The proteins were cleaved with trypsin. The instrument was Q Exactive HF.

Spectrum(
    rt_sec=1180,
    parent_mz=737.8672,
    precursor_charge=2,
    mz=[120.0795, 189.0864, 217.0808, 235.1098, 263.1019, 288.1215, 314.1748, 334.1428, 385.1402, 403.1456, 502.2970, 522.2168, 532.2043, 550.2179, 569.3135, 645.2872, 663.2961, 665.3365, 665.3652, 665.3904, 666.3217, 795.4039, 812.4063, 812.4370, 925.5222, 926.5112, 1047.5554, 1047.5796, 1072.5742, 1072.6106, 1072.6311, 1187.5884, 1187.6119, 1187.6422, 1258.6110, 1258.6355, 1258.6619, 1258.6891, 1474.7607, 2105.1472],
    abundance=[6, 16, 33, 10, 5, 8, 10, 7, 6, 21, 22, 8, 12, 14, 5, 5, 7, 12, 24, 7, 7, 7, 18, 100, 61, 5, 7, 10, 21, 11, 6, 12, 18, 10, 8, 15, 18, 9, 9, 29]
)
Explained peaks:
m/z 502.2970: y4
m/z 665.3652: y5 +Y
m/z 812.4370: y6 +F
m/z 925.5222: y7 +I
m/z 1072.5742: y8 +F
m/z 1187.6119: y9 +D
m/z 1258.6355: y10 +A
m/z 217.0808: b2 +SE
m/z 288.1215: b3 +A
m/z 403.1456: b4 +D
m/z 550.2179: b5 +F
m/z 663.2961: b6 +I
m/z 795.4039: y6-NH3
m/z 385.1402: b4-H2O
m/z 532.2043: b5-H2O
m/z 645.2872: b6-H2O
m/z 189.0864: a2
m/z 522.2168: a5
m/z 235.1098: internal DF-CO
m/z 263.1019: internal DF
m/z 334.1428: internal ADF
m/z 120.0795: immonium F
First choice: SEADFIFYNQLK, 0.99
Modified residues: none | Calculated monoisotopic mass: 1473.7140 Da | Precursor error: +4.0 ppm | Explained intensity: 69% | Bond coverage: 7 of 11 | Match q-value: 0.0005 | Neutral mass: 1473.720 Da | Order not fixed by the main ion series: S1-E2, N9-K12